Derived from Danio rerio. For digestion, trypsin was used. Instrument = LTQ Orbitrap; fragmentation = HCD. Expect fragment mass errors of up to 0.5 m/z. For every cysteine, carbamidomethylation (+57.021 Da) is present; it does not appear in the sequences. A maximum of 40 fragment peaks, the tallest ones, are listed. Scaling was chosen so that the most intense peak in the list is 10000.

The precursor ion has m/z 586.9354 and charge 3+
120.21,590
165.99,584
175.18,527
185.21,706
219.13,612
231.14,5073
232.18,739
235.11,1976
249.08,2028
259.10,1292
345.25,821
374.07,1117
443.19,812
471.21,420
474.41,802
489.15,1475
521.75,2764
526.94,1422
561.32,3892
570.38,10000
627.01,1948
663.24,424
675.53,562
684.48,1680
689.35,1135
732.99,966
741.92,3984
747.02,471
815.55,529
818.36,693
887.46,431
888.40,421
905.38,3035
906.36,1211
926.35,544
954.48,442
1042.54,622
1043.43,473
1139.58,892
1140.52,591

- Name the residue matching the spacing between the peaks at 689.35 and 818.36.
  The residue matching the gap of 129.01 is glutamate (E), residue mass 129.04.

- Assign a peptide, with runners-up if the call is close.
  1) EFDDLPHSEQSEAVR (0.99)

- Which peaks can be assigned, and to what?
  y1 (175.18); y3 (345.25); y4 (474.41); y5 (561.32); y6 (689.35); y7 (818.36); y8 (905.38); y9 (1042.54); y9²⁺ (521.75); y10 (1139.58); y10²⁺ (570.38); y11²⁺ (627.01); y12²⁺ (684.48); y13²⁺ (741.92); y14²⁺ (815.55); b8²⁺ (471.21); y8-H2O (887.46); y12-H2O²⁺ (675.53); y13-H2O²⁺ (732.99); b2-H2O (259.10); b3-H2O (374.07); b4-H2O (489.15); b9-H2O²⁺ (526.94); a2 (249.08); Imm-F (120.21); y8 iso1 (906.36); y9 iso1 (1043.43); y10 iso1 (1140.52)

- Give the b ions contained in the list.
  b8.

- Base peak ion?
  m/z 570.38: y10²⁺, the last 10 residues (PHSEQSEAVR), charge 2+.

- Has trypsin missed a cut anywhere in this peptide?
  None present.

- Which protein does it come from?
  Calcium-transporting ATPase (atp2a1l, A0A2R8RK22), residues 654 to 668.